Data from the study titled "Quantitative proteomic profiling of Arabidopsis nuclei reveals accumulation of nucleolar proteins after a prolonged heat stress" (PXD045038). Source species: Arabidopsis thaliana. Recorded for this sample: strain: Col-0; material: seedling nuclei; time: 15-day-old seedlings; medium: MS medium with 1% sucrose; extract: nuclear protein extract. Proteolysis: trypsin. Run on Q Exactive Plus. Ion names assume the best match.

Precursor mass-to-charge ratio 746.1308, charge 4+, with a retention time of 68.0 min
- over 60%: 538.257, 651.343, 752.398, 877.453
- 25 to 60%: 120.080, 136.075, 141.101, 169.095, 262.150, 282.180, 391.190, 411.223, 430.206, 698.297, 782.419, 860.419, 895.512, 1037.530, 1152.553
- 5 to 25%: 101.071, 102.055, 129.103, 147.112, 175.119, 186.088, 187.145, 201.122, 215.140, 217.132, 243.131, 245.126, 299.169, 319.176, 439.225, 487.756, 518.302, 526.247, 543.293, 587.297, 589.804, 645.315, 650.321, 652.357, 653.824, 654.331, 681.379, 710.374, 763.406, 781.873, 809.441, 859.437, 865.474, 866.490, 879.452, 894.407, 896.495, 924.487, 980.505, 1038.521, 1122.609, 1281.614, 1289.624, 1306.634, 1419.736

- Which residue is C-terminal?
  R, that is, arginine.

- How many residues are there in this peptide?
  Residues: 27.

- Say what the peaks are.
  175.119 (y(1) +R), 262.150 (y(2) +S), 391.190 (y(3) +E), 538.257 (y(4) +F), 651.343 (y(5) +L), 752.398 (y(6) +T), 865.474 (y(7) +L), 980.505 (y(8) +D), 1037.530 (y(9) +G), 1152.553 (y(10) +D), 1281.614 (y(11) +E), 781.873 (y(14)^2+ +PAL), 650.321 (b(6)), 763.406 (b(7) +L), 877.453 (b(8) +N), 439.225 (b(8)^2+), 487.756 (b(9)^2+ +P), 589.804 (b(11)^2+ +FG), 1306.634 (b(12) +Q), 653.824 (b(12)^2+), 1419.736 (b(13) +I), 710.374 (b(13)^2+), 245.126 (y(2)-17), 859.437 (b(8)-18), 860.419 (b(8)-17), 1289.624 (b(12)-17), 645.315 (b(12)-17^2+), 101.071 (a(1)), 141.101 (int PA-28), 169.095 (int PA), 186.088 (int GQ), 187.145 (int LT-28), 215.140 (int LT), 243.131 (int LE), 282.180 (int IPA), 299.169 (int ALN), 411.223 (int PALE), 430.206 (int PFGQ), 526.247 (int PALED), 543.293 (int PFGQI), 102.055 (immonium E), 120.080 (immonium F), 654.331 (b(12)^2+ isotope)

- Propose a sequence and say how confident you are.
  QEAHLALNPFGQIPALEDGDLTLFESR
Assignment confidence: near certain, 99%
Other candidates: none close

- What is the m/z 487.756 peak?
  The ion b(9)^2+ accounts for m/z 487.756: the first 9 residues (QEAHLALNP), charge 2+.